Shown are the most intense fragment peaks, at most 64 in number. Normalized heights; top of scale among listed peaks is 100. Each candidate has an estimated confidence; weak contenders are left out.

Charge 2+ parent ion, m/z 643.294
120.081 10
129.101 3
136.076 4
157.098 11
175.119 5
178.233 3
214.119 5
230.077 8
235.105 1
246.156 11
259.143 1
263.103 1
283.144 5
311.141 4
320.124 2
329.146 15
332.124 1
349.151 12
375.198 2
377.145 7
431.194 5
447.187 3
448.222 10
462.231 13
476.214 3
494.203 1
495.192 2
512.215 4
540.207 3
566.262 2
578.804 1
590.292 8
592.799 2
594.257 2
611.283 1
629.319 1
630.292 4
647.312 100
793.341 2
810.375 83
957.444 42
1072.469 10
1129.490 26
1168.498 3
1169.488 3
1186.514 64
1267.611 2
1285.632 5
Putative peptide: VGGDFYGQSEAR [very strong, 99%]
Modified residues: none | Monoisotopic mass: 1284.5735 Da | Explained intensity: 92% | Bond coverage: 11 of 11 | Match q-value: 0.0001 | Neutral mass: 1284.573 Da | Residues whose order the peaks leave open: none
Ion assignments:
120.081 10 imm F
129.101 3 a2
136.076 4 imm Y
157.098 11 b2
175.119 5 y1
178.233 3 none
214.119 5 b3
230.077 8 internal GGD
235.105 1 none
246.156 11 y2
259.143 1 none
263.103 1 internal DF
283.144 5 internal FY-28
311.141 4 internal FY
320.124 2 internal GDF
329.146 15 b4
332.124 1 none
349.151 12 internal YGQ
375.198 2 y3
377.145 7 internal GGDF
431.194 5 none
447.187 3 none
448.222 10 a5
462.231 13 y4
476.214 3 b5
494.203 1 none
495.192 2 none
512.215 4 none
540.207 3 none
566.262 2 none
578.804 1 none
590.292 8 y5
592.799 2 none
594.257 2 none
611.283 1 none
629.319 1 none
630.292 4 y6-17
647.312 100 y6
793.341 2 y7-17
810.375 83 y7
957.444 42 y8
1072.469 10 y9
1129.490 26 y10
1168.498 3 y11-18
1169.488 3 y11-17
1186.514 64 y11
1267.611 2 none
1285.632 5 none

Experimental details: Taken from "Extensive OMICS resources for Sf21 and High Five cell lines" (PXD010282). Organisms in this study: Spodoptera frugiperda and Trichoplusia ni. Sample details: strain: High Five; material: cells; extract: tryptic peptides, high pH reversed-phase prefractionated; method: MaxQuant Andromeda peak list, HCD FTMS. The protease here was trypsin. The peak lists were processed by MaxQuant, which moves fragments of known charge to their 1+ m/z.